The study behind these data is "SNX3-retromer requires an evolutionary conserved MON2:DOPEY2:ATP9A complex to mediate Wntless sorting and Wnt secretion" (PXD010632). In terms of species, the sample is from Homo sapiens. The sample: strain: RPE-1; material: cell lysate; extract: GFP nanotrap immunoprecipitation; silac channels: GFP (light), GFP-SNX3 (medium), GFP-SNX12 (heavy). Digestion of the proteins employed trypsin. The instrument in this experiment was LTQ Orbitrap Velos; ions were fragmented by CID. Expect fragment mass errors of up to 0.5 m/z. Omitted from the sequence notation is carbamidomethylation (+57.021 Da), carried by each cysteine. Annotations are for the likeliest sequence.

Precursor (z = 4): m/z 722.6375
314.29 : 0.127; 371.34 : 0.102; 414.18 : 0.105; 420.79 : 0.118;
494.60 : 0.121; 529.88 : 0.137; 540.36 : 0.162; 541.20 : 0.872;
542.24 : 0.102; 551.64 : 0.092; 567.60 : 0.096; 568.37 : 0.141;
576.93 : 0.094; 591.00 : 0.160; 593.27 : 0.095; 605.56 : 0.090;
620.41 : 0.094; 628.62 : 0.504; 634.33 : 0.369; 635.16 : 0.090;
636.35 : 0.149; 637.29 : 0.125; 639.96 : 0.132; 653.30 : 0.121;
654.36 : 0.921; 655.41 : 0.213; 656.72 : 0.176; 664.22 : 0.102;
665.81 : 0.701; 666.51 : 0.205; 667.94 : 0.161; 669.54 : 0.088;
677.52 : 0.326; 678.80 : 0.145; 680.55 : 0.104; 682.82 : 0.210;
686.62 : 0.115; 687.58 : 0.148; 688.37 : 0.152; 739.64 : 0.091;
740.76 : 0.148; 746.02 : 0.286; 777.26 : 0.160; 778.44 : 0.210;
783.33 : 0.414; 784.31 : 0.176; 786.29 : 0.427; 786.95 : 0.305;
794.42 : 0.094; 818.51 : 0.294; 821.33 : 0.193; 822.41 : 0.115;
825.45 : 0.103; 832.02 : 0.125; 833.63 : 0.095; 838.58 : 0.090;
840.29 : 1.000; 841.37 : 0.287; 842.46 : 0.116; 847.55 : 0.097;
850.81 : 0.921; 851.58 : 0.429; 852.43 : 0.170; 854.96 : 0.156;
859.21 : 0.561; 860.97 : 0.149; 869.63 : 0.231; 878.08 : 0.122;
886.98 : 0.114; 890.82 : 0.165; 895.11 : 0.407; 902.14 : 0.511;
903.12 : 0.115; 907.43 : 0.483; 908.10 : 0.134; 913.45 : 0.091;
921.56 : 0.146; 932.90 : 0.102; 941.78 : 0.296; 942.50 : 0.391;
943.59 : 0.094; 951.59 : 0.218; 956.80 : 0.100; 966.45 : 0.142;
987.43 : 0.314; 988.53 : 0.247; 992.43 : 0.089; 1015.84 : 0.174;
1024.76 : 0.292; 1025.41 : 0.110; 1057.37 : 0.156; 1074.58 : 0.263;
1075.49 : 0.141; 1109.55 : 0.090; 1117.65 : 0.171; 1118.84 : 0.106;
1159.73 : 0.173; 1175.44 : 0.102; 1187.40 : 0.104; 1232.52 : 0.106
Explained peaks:
ion	m/z
y4	541.20
y5 +L	654.36
y6 +W	840.29
y7 +F	987.43
y8 +S	1074.58
y9 +I	1187.40
b13^2	665.81
b15^2 +LQ	786.29
b16^2 +E	850.81
b17^2 +I	907.43
b18^3 +S	634.33
b19^2 +F	1024.76
b20^2 +W	1117.65
b21^3 +L	783.33
b24^3 +NLE	902.14
y4+i	542.24
y5+i	655.41
y6+i	841.37
y7+i	988.53
y8+i	1075.49
Likeliest peptide: VTK[Label:13C(6)15N(2)]LDR[Label:13C(6)15N(4)]DPASGTALQEISFWLNLER[Label:13C(6)15N(4)]
Certainty: very high
PTMs: a heavy SILAC label on K3, a heavy SILAC label on R6 and a heavy SILAC label on R25 | Formula: C109[13C]18H203N25[15N]10O40 | Mass error: -0.9 ppm | Share of listed intensity explained: 40% | Source protein: Cytoplasmic dynein 1 heavy chain 1 (DYNC1H1, Q14204) | Position in protein: 259-283 | Precursor neutral mass: 2886.521 Da | Residues the ladder does not order: V1-A13, L14-Q15, N22-E24